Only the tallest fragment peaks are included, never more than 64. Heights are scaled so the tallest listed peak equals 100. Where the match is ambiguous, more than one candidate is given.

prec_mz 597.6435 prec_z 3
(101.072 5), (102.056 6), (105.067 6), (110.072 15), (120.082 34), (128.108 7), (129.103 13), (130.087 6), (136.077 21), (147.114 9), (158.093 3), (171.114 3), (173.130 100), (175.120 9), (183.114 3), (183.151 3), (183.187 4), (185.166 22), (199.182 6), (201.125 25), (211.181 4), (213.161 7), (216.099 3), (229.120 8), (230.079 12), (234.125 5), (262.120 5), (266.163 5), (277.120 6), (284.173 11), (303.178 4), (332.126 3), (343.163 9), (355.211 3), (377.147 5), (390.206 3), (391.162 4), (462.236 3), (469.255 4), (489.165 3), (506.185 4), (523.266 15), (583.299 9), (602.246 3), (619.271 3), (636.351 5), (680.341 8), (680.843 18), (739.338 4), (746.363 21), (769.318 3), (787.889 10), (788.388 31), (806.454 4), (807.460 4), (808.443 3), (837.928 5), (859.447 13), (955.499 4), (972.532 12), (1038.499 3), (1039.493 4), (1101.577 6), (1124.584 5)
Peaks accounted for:
  147.114 y1 +K
  284.173 y2 +H
  355.211 y3 +A
  469.255 y4 +N
  583.299 y5 +N
  746.363 y6 +Y
  859.447 y7 +I
  972.532 y8 +L
  1101.577 y9 +E
  201.125 b2 +SI
  129.103 y1-H2O
  130.087 y1-NH3
  266.163 y2-H2O
  955.499 y8-NH3
  183.114 b2-H2O
  173.130 a2
  229.120 ID internal
  230.079 DN internal
  234.125 NF-CO internal
  262.120 NF internal
  277.120 FE internal
  343.163 IDN internal
  377.147 DNF internal
  390.206 FEL internal
  391.162 NFE internal
  102.056 immonium E
  110.072 immonium H
  120.082 immonium F
  136.077 immonium Y
Top candidate: SIIDNFELIYNNAHK
Confidence in the match: 0.99
Elemental formula: C81H123N21O25 | Calculated monoisotopic mass: 1789.8999 Da | Protein: Metallo-beta-lactamase domain-containing protein (CAALFM_C503740WA, A0A1D8PNS9) | Organism: Candida albicans

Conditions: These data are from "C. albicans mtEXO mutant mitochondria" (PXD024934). The sample originates from Candida albicans. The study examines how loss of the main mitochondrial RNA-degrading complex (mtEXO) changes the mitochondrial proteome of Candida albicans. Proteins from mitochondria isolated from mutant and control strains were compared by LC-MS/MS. Experimental condition: material: isolated mitochondria; extract: FASP trypsin digest. Proteolysis: trypsin. For these measurements the instrument was LTQ Orbitrap Elite and fragmentation was done by HCD.